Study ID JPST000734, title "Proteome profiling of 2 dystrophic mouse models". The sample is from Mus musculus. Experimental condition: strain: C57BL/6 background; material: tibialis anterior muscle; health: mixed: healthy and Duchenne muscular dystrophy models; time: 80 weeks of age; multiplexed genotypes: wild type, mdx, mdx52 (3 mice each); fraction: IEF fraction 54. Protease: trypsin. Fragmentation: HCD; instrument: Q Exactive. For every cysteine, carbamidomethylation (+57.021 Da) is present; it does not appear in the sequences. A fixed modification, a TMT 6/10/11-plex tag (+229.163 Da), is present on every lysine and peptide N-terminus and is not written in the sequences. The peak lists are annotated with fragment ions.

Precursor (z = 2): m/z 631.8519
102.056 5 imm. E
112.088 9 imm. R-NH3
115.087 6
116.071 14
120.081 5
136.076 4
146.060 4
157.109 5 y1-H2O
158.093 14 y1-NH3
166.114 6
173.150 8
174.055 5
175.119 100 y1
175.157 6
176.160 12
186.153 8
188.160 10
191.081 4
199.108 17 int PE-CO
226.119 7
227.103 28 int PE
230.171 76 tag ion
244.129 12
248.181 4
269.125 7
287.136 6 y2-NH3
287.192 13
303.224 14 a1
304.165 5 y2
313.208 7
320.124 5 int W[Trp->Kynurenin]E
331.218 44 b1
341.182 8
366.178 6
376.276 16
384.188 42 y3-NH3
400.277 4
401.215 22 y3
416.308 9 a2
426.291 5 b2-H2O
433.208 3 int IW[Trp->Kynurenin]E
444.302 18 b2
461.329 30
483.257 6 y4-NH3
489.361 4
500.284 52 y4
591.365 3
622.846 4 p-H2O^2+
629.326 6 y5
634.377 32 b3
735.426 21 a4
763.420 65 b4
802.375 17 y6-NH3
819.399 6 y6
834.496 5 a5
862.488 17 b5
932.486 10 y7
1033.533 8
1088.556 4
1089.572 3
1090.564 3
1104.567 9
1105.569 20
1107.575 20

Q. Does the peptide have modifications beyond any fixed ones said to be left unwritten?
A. Yes, list oxidation to kynurenine on W3.

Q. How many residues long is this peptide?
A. 8 amino acid residues.

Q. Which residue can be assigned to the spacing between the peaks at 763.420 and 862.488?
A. The separation is 99.068, consistent with valine (V) at residue mass 99.068.

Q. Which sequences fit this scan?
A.
#1 TIW[Trp->Kynurenin]EVPER [0.90]

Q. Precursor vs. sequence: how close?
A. Expected m/z 631.8507; deviation +1.8 ppm.